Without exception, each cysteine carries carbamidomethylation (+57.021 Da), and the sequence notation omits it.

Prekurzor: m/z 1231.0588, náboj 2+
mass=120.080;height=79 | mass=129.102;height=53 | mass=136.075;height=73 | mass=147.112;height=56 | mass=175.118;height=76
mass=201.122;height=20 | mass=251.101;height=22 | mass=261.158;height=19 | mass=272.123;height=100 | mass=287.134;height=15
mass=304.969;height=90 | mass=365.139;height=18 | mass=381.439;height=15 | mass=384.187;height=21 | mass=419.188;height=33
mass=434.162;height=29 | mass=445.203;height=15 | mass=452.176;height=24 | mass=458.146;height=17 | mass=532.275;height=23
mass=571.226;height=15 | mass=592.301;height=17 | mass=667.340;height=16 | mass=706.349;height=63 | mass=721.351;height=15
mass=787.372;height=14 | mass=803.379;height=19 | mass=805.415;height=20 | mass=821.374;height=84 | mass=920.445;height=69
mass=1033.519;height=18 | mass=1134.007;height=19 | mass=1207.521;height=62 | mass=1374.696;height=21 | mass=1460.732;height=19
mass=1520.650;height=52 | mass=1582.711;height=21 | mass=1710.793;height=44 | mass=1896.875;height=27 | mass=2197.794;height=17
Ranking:
1) YSNSISVGAFLDGDDDSSLEEIK [90%]
Modified residues: none | Formula: C105H161N25O43 | Error: -6.1 ppm | Backbone bonds with an ion: 10 of 22 | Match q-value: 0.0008 | Source protein: Ankyrin repeat and LEM domain-containing protein 2 (Ankle2, Q6P1H6) | Position in protein: 643-665 | Organism: Mus musculus | Neutral mass: 2460.103 Da | Order not shown by the fragments: Y1-S2, S6-V7, G8-A9, F10-D12, G13-D15, S17-I22
Peak labels:
120.080  imm. F
129.102  y1-H2O
136.075  imm. Y
147.112  y1
251.101  b2
365.139  b3
434.162  b4-H2O
452.176  b4
805.415  y7
920.445  y8
1207.521  y11
1582.711  y14
1710.793  y16
1896.875  y18

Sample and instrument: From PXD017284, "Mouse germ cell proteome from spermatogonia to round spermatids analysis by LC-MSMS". The sample comes from Mus musculus. Sample details: material: male germ cells; fraction: fraction 1. Protein digestion was performed with trypsin. The instrument in this experiment was Q Exactive HF; ions were fragmented by HCD.